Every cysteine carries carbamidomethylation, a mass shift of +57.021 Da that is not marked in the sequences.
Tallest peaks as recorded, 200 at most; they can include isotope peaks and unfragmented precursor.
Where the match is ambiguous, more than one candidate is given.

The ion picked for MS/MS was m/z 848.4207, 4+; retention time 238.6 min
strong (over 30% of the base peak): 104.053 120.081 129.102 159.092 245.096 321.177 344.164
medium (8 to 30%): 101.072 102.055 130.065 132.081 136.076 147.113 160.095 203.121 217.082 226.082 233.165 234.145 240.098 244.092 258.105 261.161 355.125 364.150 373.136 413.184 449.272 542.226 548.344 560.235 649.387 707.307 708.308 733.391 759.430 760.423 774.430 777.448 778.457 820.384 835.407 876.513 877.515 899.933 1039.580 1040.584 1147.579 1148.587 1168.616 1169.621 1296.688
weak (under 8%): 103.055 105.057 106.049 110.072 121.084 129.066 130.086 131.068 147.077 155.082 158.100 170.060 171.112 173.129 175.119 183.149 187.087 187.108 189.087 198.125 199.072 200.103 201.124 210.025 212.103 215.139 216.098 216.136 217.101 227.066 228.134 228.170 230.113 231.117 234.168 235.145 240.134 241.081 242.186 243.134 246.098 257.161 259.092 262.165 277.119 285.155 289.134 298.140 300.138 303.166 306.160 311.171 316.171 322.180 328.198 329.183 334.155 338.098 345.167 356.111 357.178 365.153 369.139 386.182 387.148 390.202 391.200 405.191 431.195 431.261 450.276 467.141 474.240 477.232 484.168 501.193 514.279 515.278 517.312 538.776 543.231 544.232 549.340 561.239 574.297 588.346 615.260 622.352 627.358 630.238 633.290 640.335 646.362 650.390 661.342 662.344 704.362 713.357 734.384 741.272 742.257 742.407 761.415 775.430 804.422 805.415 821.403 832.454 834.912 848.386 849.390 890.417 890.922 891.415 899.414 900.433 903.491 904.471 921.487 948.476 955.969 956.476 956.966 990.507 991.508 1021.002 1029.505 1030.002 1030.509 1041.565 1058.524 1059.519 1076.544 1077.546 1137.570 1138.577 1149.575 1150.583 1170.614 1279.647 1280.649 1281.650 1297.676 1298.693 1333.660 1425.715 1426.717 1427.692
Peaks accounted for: 101.07 Imm-Q | 102.06 Imm-E | 104.05 Imm-M | 105.06 Imm-M isotope | 120.08 Imm-F | 121.08 Imm-F isotope | 129.10 y1-H2O | 130.09 y1-NH3 | 136.08 Imm-Y | 147.11 y1 | 159.09 Imm-W | 160.10 Imm-W isotope | 173.13 int TV-CO | 187.11 int VS | 189.09 int SE-CO | 199.07 int SE-H2O | 200.10 int QA | 201.12 int TV | 203.12 int MV-CO | 212.10 int QT-H2O | 215.14 int IE-CO | 216.10 int EN-CO | 216.14 y2-H2O | 217.08 int SE | 217.10 a2 | 226.08 int EN-H2O | 228.13 int VQ | 228.17 int VK | 230.11 int QT | 231.12 int MV | 233.17 int FL-CO | 234.15 y2 | 234.17 int FL-CO isotope | 241.08 int EE-H2O | 242.19 int LK | 243.13 int IE | 244.09 int EN | 245.10 b2 | 246.10 b2 isotope | 257.16 int KQ | 259.09 int EE | 261.16 int FL | 262.17 int FL isotope | 277.12 int EF | 303.17 y3-H2O | 306.16 int WF-CO | 311.17 int VQT-H2O | 316.17 a3 | 321.18 y3 | 322.18 y3 isotope | 328.20 int KQA | 329.18 int VQT | 334.16 int WF | 344.16 b3 | 345.17 b3 isotope | 355.13 int ENE-H2O | 357.18 int IEN | 364.15 int SEF | 365.15 int SEF isotope | 369.14 int EEQ-H2O | 373.14 int ENE | 386.18 int QAW | 387.15 int EEQ | 390.20 int EFL | 391.20 int YVQ | 405.19 int AWF | 413.18 b4-H2O | 431.20 b4 | 431.26 y4-H2O | 449.27 y4 | 450.28 y4 isotope | 477.23 int SEFL | 501.19 int NEEQ | 514.28 int KQAW | 515.28 int KQAW isotope | 517.31 int FLKQ | 538.78 b9(2+) | 542.23 b5-H2O | 543.23 b5-H2O isotope | 544.23 b5-H2O 2nd isotope | 548.34 y5 | 560.24 b5 | 561.24 b5 isotope | 574.30 b10(2+) | 640.34 y11-NH3(2+) | 649.39 y6 | 650.39 y6 isotope | 704.36 y12-H2O(2+) | 707.31 b6 | 708.31 b6 isotope | 713.36 y12(2+) | 759.43 y7-H2O | 760.42 y7-NH3 | 777.45 y7 | 778.46 y7 isotope | 820.38 b7 | 834.91 y14(2+) | 835.41 y14(2+) isotope | 876.51 y8 | 877.52 y8 isotope | 890.42 y15-H2O(2+) | 890.92 y15-H2O(2+) isotope | 948.48 b8 | 955.97 y16(2+) | 956.48 y16(2+) isotope | 1021.00 y17-NH3(2+) | 1029.51 y17(2+) | 1030.00 y17(2+) isotope | 1030.51 y17(2+) 2nd isotope | 1039.58 y9 | 1040.58 y9 isotope | 1058.52 b9-H2O | 1059.52 b9-H2O isotope | 1076.54 b9 | 1077.55 b9 isotope | 1147.58 b10 | 1148.59 b10 isotope | 1168.62 y10 | 1169.62 y10 isotope | 1279.65 y11-NH3 | 1280.65 y11-NH3 isotope | 1281.65 y11-NH3 2nd isotope | 1296.69 y11 | 1333.66 b11 | 1425.72 y12 | 1426.72 y12 isotope
Proposed peptide: (+42.01)-AMVSEFLKQAWFIENEEQEYVQTVKSSK - confident
Mods: acetylation on the N-terminus | Molecular formula: C153H232N36O49S | Error: +1.4 ppm | Explained intensity: 80% | Protein match: Annexin A1 (ANXA1, P04083) | Location: 2-29 | Observed mass: 3389.654 Da | Residues the ladder does not order: A1-M2, I13-E14, N15-E16

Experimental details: Organism(s): Homo sapiens. The sample: material: peripheral blood mononuclear cells; treatment: untreated control; extract: cytoplasmic proteins; method: LC-MS/MS, Q Exactive. The proteins were cleaved with trypsin. Fragmented using HCD.